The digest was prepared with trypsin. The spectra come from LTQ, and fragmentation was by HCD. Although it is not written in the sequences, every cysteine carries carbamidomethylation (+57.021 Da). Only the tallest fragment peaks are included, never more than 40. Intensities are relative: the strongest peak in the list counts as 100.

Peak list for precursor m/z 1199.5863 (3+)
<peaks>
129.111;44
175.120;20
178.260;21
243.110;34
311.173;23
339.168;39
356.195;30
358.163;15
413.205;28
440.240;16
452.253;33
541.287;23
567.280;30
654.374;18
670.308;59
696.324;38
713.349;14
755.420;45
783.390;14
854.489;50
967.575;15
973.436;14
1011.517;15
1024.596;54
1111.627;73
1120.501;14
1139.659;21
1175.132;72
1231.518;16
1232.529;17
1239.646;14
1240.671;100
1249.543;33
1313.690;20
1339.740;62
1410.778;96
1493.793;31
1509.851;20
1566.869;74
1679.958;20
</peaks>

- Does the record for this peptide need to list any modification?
  Yes. To be listed: cyclisation to pyroglutamate on the N-terminus and oxidation on M7.

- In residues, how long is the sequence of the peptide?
  Number of residues: 34.

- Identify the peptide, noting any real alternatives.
  1. (-17.03)-QNILDEM(+15.99)EFEPSIDAADIGVAVESGIVTLTGHAR: near certain

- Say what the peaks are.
  175.120 → y1
311.173 → a3
339.168 → b3
358.163 → internal LDE
413.205 → internal PSID
440.240 → y4
452.253 → b4
541.287 → y5
567.280 → b5
654.374 → y6
696.324 → b6
755.420 → y7
854.489 → y8
967.575 → y9
1024.596 → y10
1111.627 → y11
1175.132 → y24^2
1239.646 → y25^2
1240.671 → y12
1339.740 → y13
1410.778 → y14
1509.851 → y15
1566.869 → y16
1679.958 → y17